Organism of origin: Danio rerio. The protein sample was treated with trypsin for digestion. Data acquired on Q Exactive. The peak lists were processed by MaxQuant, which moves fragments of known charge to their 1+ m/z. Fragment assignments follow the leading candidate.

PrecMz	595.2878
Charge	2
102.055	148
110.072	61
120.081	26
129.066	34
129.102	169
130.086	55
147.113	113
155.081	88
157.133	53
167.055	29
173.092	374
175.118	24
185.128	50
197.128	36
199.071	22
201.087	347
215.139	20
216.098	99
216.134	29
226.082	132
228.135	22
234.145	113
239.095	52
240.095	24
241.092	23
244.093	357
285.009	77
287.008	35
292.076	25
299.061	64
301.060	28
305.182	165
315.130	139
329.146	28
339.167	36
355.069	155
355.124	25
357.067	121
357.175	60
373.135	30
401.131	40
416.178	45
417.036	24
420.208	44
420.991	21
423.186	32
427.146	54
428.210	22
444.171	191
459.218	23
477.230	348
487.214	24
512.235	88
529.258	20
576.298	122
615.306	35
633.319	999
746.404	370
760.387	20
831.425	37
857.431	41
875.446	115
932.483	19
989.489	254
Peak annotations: y1 147.113 | y2 234.145 | y3 305.182 | y4 420.208 | y5 477.230 | y6 576.298 | y7 633.319 | y8 746.404 | y9 875.446 | y10 989.489 | b2 201.087 | b3 315.130 | b4 444.171 | y1-H2O 129.102 | y1-NH3 130.086 | y2-H2O 216.134 | y5-H2O 459.218 | y7-H2O 615.306 | y9-H2O 857.431 | b4-NH3 427.146 | a2 173.092 | a4 416.178 | internal-EN-CO 216.098 | internal-EN-H2O 226.082 | internal-EN 244.093 | internal-GVGD 329.146 | internal-NEI-H2O 339.167 | internal-ENE-H2O 355.124 | internal-NEI 357.175 | internal-ENE 373.135 | E immonium 102.055
Candidates:
* AENEIGVGDASK	99%
Chemical formula: C48H80N14O21 | Theoretical neutral mass: 1188.5622 Da | Precursor error: -1.0 ppm | Explained intensity: 78% | Backbone bonds with an ion: 10 of 11 | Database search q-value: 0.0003 | Protein's organism: Danio rerio | Order taken from the database: A1-E2